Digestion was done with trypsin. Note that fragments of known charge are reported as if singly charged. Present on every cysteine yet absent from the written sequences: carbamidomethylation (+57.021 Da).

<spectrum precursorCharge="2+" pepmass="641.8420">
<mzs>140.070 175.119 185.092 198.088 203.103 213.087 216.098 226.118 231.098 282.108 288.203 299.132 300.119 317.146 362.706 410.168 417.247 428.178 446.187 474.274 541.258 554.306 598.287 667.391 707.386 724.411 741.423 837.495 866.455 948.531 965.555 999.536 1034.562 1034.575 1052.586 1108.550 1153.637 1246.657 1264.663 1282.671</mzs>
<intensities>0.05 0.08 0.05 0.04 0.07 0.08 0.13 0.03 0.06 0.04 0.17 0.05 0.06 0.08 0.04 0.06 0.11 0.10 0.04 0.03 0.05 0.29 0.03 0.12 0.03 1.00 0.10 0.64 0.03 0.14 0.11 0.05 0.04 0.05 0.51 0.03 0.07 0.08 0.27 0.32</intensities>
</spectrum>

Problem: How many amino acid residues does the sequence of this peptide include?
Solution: 11 amino acid residues.

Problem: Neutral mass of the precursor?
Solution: Take the m/z, subtract 1.00728, multiply what remains by 2, and you get 1281.669 Da.

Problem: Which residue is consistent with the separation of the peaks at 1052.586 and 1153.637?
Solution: The gap equals 101.051 and corresponds to threonine (T), which has a residue mass of 101.048.

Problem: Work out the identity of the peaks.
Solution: 175.12 [y1]; 198.09 [internal-SQ-H2O]; 203.10 [a2]; 213.09 [b2-H2O]; 216.10 [internal-SQ]; 231.10 [b2]; 288.20 [y2]; 300.12 [b3-H2O]; 317.15 [internal-TSQ]; 362.71 [y6^2+]; 417.25 [y3]; 428.18 [b4-H2O]; 446.19 [b4]; 474.27 [y8-H2O^2+]; 541.26 [b5-H2O]; 554.31 [y4]; 598.29 [b6-H2O]; 667.39 [y5]; 707.39 [y6-NH3]; 724.41 [y6]; 837.50 [y7]; 948.53 [y8-NH3]; 965.56 [y8]; 1034.58 [y9-H2O]; 1052.59 [y9]; 1153.64 [y10]; 1282.67 [precursor]

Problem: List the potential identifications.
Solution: ETSQLGLHELR
Confidence: 0.99
Not ruled out: none found

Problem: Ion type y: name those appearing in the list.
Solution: y1, y2, y3, y4, y5, y6, y7, y8, y9 and y10.

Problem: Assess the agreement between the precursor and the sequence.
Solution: The theoretical value, m/z 641.8411, yields a relative error of +1.4 ppm.